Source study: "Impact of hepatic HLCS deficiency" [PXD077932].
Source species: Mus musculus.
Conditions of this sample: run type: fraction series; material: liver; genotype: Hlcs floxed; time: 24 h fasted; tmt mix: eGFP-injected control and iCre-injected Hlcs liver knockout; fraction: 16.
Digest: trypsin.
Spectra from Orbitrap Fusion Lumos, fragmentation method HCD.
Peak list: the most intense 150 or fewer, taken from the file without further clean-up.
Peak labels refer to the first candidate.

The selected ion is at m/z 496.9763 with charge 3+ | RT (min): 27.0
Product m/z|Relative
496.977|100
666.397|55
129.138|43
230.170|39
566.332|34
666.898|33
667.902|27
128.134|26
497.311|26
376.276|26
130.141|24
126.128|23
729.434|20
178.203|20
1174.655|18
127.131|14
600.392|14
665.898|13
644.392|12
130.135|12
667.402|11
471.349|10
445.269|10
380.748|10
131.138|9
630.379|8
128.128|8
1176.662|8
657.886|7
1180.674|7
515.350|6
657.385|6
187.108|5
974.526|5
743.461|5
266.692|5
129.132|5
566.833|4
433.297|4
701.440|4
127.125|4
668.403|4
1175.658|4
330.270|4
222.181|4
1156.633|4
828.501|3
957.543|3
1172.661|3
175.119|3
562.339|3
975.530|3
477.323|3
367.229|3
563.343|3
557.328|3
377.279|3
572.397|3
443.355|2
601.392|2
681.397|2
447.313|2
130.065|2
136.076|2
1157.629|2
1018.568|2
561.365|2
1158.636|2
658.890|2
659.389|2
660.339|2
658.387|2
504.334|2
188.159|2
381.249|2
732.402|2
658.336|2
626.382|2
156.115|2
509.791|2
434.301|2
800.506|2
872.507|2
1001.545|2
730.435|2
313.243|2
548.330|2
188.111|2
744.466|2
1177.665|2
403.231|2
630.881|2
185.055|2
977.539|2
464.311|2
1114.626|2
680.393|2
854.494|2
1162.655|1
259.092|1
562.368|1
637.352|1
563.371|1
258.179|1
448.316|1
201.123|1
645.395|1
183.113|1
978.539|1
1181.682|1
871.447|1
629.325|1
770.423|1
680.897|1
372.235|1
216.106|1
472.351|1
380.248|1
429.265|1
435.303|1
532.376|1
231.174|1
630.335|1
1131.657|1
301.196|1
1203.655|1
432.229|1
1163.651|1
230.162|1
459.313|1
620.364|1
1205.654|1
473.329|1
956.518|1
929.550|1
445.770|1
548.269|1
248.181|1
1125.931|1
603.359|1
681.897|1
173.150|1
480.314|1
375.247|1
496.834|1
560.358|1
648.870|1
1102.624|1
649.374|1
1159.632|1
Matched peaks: 126.128 [reporter]; 127.125 [reporter]; 127.131 [reporter]; 128.128 [reporter]; 128.134 [reporter]; 129.132 [reporter]; 129.138 [reporter]; 130.135 [reporter]; 130.141 [reporter]; 131.138 [reporter]; 230.170 [intact tag]; 231.174 [intact tag+i]; 258.179 [y2-17^2]; 266.692 [y2^2]; 330.270 [a1]; 372.235 [y4-17^2]; 376.276 [y1]; 377.279 [y1+i]; 380.748 [y4^2]; 381.249 [y4^2+i]; 443.355 [a2]; 445.269 [y5^2]; 445.770 [y5^2+i]; 471.349 [b2]; 472.351 [b2+i]; 496.977 [p^3]; 497.311 [p^3+i]; 509.791 [y6^2]; 515.350 [y2-17]; 532.376 [y2]; 557.328 [b7^2]; 566.332 [y7^2]; 566.833 [y7^2+i]; 572.397 [a3]; 600.392 [b3]; 601.392 [b3+i]; 644.392 [y3-17]; 645.395 [y3-17+i]; 701.440 [a4]; 729.434 [b4]; 730.435 [b4+i]; 743.461 [y4-17]; 744.466 [y4-17+i]; 800.506 [a5]; 828.501 [b5]; 872.507 [y5-17]; 929.550 [a6]; 957.543 [b6]; 1001.545 [y6-17]; 1018.568 [y6]; 1114.626 [y7-17]; 1131.657 [y7]
Peptide: K[TMT6plex]LEEVERK[TMT6plex]
ID confidence: leaning, 80%
Other possibilities: [TMT6plex]-KLEEVERK[TMT6plex] (doubtful, 10%)
The peaks do not settle the modification site.
Protein: Eukaryotic translation initiation factor 3 subunit A (Eif3a, P23116); Residues: 850-857